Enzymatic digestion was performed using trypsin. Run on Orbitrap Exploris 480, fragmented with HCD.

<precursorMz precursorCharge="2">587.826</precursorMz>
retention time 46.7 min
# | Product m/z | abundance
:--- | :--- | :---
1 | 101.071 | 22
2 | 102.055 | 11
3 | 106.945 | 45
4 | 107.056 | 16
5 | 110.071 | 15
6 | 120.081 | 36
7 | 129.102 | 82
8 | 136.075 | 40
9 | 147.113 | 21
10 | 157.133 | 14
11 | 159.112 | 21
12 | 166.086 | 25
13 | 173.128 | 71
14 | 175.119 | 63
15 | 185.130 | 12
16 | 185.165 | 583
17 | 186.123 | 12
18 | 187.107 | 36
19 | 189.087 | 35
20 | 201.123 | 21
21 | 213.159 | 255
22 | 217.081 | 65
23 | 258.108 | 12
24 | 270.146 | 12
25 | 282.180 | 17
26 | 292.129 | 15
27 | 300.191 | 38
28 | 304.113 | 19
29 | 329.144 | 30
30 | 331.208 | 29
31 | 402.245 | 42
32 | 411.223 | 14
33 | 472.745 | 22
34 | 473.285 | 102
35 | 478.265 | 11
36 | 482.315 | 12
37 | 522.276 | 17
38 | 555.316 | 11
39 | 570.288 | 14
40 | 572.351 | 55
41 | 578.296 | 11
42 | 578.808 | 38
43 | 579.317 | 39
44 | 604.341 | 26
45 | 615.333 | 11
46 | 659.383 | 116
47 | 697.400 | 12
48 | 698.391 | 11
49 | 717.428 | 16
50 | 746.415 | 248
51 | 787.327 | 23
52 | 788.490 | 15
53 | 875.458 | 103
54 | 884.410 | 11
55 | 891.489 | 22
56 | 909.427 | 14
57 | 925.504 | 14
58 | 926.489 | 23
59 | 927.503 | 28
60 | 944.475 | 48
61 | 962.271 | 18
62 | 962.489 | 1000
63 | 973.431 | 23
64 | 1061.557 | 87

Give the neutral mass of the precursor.
Neutral mass: 1173.637 Da; formula: (m/z − 1.00728) × 2.

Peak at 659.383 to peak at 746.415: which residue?
The difference is 87.032, which corresponds to serine (S), residue mass 87.032.

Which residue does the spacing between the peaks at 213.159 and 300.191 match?
Observed difference: 87.032. Matching residue: serine (S). Residue mass: 87.032.

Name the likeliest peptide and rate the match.
IVSESSVAAGVR
Confidence: 99%

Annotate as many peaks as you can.
y1: 175.119
y3: 331.208
y4: 402.245
y5: 473.285
y6: 572.351
y7: 659.383
y8: 746.415
y9: 875.458
y10: 962.489
y11: 1061.557
b2: 213.159
b3: 300.191
y10-H2O: 944.475
y10-H2O++: 472.745
y11-H2O++: 522.276
b3-H2O: 282.180
b4-H2O: 411.223
a2: 185.165
VS-CO internal: 159.112
VS internal: 187.107
SE-CO internal: 189.087
SE internal: 217.081
SES internal: 304.113
immonium E: 102.055

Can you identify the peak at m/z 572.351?
The m/z 572.351 peak is y6, meaning the last 6 residues (VAAGVR), charge 1+.